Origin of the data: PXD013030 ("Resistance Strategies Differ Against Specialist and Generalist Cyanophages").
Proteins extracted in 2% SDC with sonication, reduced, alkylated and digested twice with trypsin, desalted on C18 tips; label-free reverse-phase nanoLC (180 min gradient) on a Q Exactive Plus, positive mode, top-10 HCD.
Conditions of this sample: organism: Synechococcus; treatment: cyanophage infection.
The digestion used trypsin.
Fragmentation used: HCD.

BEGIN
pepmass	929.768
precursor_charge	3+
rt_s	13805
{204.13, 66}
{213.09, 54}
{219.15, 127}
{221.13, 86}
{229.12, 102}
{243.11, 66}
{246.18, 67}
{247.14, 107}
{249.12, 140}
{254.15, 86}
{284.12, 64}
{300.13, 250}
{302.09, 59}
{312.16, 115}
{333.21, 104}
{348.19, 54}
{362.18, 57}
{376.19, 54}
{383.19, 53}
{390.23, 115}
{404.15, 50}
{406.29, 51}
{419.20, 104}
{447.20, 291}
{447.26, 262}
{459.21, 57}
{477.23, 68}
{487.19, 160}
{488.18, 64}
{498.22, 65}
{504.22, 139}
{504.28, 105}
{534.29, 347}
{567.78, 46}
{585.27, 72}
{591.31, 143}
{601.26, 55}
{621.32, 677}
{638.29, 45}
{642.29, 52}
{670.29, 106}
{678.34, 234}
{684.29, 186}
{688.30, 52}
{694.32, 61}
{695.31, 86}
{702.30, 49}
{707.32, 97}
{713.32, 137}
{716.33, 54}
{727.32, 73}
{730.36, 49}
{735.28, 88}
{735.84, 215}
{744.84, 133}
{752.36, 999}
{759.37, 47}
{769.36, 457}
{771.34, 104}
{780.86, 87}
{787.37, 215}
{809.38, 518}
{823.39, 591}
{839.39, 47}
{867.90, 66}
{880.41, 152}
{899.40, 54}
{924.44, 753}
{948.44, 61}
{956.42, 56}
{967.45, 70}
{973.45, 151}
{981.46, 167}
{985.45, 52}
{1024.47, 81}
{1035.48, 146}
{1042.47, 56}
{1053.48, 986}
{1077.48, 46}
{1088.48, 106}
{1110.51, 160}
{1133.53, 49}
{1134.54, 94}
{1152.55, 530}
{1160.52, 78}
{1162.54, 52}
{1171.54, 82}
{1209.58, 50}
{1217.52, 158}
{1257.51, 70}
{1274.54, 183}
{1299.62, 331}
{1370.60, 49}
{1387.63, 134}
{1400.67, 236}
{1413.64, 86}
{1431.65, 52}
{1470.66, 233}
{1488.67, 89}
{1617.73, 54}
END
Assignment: no confident match
Observed mass: 2786.282 Da